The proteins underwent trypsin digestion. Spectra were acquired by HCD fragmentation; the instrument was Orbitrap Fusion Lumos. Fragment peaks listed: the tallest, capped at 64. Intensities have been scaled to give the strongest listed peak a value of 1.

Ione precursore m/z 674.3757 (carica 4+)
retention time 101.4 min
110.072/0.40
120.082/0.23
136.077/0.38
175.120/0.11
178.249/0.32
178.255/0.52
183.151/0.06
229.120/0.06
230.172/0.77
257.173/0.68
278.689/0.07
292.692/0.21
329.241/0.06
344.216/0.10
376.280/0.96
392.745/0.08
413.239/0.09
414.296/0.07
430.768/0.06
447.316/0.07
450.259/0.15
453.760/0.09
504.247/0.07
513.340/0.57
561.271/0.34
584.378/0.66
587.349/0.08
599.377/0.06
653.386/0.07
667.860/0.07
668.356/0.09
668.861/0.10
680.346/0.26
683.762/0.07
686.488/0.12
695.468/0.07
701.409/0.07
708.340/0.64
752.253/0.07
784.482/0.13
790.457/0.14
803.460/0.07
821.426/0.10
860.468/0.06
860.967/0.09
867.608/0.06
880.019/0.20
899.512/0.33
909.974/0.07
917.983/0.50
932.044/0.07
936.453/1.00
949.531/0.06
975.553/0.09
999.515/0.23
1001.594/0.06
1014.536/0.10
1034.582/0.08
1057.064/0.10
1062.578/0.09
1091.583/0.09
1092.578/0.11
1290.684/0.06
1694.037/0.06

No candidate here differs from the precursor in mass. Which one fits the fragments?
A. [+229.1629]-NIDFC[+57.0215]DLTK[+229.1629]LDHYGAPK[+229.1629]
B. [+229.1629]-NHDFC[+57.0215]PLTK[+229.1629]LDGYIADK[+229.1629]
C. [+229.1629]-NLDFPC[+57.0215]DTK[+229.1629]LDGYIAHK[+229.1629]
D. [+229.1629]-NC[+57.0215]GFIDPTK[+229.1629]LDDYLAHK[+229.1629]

D = [+229.1629]-NC[+57.0215]GFIDPTK[+229.1629]LDDYLAHK[+229.1629]. b and y ions matched to peaks: 2 for A, 2 for B, 10 for C and 18 for D.

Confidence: 99%
What each peak is: 376.280 is y1+ | 513.340 is y2+ | 257.173 is y2++ | 584.378 is y3+ | 292.692 is y3++ | 430.768 is y5++ | 975.553 is y6+ | 880.019 is y11++ | 344.216 is b1+ | 504.247 is b2+ | 561.271 is b3+ | 708.340 is b4+ | 821.426 is b5+ | 936.453 is b6+ | 860.468 is b11++ | 917.983 is b12++ | 999.515 is b13++ | 1091.583 is b15++ | 680.346 is a4+ | 229.120 is int. ID | 701.409 is int. K[+229.1629]LDD | 784.482 is int. PTK[+229.1629]LD | 899.512 is int. PTK[+229.1629]LDD | 110.072 is H immonium | 120.082 is F immonium | 136.077 is Y immonium | 230.172 is cleaved tag | 860.967 is b11++ 13C